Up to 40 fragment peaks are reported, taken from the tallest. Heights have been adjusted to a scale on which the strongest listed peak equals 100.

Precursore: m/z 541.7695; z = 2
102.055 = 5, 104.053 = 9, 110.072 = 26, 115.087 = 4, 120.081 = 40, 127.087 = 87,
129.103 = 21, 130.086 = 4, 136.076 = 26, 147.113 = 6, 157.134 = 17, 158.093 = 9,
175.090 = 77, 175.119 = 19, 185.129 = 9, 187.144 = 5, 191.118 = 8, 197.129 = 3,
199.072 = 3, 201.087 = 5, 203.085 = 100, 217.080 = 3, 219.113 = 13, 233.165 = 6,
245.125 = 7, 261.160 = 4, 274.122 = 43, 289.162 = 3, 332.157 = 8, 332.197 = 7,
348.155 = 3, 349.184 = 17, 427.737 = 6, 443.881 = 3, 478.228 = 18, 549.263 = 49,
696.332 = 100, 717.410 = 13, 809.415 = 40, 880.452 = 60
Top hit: AMALFAESSR (almost certain, 99%)
Mods: none
Elemental formula: C46H75N13O15S
Precursor mass error: +1.7 ppm
Explained intensity: 77%
Bond coverage: 7 of 9
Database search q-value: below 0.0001
Observed mass: 1081.524 Da
Order taken from the database: A1-M2
Ion assignments:
102.055 → immonium E
104.053 → immonium M
120.081 → immonium F
157.134 → internal AL-CO
158.093 → y1-NH3
175.090 → a2
175.119 → y1
185.129 → internal AL
191.118 → internal FA-CO
199.072 → internal ES-H2O
201.087 → internal AE
203.085 → b2
217.080 → internal ES
219.113 → internal FA
233.165 → internal LF-CO
245.125 → y2-NH3
261.160 → internal LF
274.122 → b3
332.157 → y3-NH3
332.197 → internal ALF
348.155 → internal FAE
349.184 → y3
478.228 → y4
549.263 → y5
696.332 → y6
809.415 → y7
880.452 → y8

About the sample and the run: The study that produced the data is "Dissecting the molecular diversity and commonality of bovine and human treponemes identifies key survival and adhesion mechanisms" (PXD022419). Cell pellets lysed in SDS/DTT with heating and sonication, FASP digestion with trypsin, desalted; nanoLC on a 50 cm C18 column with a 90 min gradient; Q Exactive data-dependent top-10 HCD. Sample conditions: material: cell pellet. Digestion was done with trypsin. Acquisition instrument: Q Exactive.